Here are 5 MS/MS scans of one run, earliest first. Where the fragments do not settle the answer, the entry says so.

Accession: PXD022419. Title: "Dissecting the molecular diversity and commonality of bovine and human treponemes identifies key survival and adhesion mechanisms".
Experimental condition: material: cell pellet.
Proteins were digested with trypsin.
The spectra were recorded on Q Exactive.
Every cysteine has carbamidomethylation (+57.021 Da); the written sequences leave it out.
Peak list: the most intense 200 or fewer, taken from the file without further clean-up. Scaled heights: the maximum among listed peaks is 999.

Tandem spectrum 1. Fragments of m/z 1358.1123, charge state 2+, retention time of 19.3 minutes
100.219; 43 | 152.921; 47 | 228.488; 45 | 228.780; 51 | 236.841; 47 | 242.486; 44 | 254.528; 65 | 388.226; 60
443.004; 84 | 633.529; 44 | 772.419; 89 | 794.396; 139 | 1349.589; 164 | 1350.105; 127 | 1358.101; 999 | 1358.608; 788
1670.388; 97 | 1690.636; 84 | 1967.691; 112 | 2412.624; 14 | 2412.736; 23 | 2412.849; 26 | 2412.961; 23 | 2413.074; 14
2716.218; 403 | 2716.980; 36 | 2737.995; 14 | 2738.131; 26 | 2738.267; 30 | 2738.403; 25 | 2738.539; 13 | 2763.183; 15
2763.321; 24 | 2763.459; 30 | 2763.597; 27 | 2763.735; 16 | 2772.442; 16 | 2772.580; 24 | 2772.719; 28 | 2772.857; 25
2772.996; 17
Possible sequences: unidentified

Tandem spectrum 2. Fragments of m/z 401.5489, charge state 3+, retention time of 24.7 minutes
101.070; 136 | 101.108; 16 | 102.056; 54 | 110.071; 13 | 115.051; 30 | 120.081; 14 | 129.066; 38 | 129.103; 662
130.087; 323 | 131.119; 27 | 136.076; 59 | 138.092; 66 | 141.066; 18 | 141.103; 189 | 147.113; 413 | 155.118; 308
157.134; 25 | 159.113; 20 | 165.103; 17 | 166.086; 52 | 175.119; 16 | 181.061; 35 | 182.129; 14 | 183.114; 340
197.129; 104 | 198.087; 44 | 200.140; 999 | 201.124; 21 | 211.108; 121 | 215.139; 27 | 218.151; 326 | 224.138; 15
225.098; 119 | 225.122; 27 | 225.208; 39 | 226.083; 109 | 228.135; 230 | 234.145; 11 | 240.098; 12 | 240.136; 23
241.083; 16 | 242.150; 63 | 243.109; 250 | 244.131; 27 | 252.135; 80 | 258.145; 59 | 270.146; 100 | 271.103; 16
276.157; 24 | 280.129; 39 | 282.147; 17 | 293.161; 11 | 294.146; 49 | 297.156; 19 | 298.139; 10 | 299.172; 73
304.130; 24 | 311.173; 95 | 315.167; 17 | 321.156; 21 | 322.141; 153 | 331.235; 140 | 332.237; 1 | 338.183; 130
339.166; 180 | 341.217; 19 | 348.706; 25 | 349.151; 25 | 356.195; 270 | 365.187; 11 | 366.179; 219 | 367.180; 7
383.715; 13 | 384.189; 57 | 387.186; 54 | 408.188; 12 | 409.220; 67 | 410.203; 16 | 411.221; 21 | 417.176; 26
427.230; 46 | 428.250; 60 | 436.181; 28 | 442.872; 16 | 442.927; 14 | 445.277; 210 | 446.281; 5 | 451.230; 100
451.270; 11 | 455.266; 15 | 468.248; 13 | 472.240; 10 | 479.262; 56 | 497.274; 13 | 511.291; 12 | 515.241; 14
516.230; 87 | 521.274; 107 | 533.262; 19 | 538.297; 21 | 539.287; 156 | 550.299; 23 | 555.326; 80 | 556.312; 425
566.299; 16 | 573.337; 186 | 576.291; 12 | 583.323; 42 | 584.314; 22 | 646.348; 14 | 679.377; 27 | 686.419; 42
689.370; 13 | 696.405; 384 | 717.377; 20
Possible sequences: unidentified
Seems to contain ions of: NLQNLAK [z=2] - y(1) = 147.113; y(2) = 218.151; b(2) = 228.135; y(3) = 331.235; b(3) = 356.195; y(4) = 445.277; y(5) = 573.337; b(5) = 583.323; y(6) = 686.419

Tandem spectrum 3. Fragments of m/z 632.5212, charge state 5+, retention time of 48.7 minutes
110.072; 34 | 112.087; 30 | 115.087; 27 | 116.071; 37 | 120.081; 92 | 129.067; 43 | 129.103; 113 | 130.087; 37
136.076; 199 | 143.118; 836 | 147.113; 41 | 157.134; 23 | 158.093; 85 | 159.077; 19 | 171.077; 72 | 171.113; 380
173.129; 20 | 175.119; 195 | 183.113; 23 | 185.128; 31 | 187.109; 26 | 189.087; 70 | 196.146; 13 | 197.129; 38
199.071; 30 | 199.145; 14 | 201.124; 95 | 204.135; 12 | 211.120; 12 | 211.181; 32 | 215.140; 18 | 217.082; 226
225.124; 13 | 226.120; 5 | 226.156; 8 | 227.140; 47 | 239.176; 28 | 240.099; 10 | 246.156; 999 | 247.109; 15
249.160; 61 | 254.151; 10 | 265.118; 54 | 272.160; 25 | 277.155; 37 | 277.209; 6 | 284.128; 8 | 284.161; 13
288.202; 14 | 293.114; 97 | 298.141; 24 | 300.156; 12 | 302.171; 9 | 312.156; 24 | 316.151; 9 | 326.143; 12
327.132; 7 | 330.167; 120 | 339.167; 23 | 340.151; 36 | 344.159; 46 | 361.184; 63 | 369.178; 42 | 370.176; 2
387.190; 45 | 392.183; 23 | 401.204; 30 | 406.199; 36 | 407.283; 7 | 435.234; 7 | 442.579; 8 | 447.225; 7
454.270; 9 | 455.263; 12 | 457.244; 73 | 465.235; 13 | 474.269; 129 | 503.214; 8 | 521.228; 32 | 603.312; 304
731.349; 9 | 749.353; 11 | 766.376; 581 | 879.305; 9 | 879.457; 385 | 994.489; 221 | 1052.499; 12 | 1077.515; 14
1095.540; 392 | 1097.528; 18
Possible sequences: unassigned
Seems to contain ions of: AVTDLYEIDAR [z=2] - b(2) = 171.113; y(1) = 175.119; y(2) = 246.156; b(3) = 272.160; y(3) = 361.184; b(4) = 387.190; y(4) = 474.269; y(5) = 603.312; y(6) = 766.376; y(7) = 879.457; y(8) = 994.489

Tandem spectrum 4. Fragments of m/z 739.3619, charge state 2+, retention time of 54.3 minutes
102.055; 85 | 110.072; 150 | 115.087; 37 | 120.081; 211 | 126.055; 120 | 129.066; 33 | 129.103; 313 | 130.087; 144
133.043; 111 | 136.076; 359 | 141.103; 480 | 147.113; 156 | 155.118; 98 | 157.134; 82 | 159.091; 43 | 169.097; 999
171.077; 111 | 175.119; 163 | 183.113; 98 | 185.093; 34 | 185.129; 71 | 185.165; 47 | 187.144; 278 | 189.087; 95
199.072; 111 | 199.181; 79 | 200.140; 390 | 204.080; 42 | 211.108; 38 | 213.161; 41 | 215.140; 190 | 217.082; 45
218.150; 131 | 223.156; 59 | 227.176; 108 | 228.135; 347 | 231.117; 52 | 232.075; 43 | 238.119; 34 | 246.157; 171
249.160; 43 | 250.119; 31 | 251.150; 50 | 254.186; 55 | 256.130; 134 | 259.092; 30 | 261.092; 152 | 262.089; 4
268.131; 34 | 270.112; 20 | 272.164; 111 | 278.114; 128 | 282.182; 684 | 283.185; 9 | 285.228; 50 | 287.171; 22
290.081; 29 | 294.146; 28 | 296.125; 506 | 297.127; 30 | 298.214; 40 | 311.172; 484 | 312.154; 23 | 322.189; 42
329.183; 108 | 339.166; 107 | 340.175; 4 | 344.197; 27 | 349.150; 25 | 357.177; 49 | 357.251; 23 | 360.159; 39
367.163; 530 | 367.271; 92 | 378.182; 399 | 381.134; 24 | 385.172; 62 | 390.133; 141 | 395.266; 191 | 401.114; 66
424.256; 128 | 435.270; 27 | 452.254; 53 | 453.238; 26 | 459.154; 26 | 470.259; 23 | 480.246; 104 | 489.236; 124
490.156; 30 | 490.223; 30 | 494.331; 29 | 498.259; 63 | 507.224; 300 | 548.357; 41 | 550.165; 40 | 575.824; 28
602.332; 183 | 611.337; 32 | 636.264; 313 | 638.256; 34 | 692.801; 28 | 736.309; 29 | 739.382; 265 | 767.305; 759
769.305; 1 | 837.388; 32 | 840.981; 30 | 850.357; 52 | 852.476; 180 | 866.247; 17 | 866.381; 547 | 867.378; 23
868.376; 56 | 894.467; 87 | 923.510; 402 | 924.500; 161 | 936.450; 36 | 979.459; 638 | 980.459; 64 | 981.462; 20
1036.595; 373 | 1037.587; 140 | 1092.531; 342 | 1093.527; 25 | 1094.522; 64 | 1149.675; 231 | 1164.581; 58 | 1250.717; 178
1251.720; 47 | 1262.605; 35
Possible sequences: unassigned
Seems to contain ions of: ESPALLVMEECAK [z=2] - y(1) = 147.113; b(2) = 217.082; y(2) = 218.150; y(3) = 378.182; b(4) = 385.172; b(5) = 498.259; y(4) = 507.224; b(6) = 611.337; y(5) = 636.264; y(6) = 767.305; y(7) = 866.381; y(8) = 979.459

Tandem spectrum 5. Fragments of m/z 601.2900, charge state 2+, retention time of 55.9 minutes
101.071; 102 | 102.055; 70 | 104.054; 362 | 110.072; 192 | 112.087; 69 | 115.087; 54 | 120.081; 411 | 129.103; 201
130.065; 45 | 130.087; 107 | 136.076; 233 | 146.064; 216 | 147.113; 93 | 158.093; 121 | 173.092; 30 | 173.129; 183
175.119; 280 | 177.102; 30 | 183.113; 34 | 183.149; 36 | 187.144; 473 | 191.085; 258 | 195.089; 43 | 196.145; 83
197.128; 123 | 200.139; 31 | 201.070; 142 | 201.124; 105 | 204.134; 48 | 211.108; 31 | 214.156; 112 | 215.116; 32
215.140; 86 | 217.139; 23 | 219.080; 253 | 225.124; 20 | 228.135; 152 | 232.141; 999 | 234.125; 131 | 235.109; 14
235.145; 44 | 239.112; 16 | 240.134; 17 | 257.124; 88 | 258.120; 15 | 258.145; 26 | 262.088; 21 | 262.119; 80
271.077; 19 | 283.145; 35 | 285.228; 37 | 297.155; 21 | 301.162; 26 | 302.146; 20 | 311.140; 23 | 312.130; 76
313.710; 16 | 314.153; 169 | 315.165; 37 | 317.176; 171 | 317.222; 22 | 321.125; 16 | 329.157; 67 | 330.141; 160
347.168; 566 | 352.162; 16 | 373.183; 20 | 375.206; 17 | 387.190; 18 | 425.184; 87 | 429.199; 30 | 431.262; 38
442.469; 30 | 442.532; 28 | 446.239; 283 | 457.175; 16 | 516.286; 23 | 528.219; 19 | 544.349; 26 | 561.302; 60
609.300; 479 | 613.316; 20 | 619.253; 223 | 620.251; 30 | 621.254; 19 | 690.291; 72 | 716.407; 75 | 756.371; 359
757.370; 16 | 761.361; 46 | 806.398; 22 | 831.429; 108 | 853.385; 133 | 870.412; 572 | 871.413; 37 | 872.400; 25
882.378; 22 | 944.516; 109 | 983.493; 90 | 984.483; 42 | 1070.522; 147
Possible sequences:
- MSLAASGFFDR (45%)
Fragment annotation: imm. M = 104.054; imm. R-NH3 = 112.087; imm. F = 120.081; y(1)-NH3 = 158.093; y(1) = 175.119; a(2) = 191.085; b(2)-H2O = 201.070; b(2) = 219.080; b(3)-H2O = 314.153; y(8)-NH3 = 853.385; y(8) = 870.412; y(8) isotope = 871.413; y(9) = 983.493; y(10) = 1070.522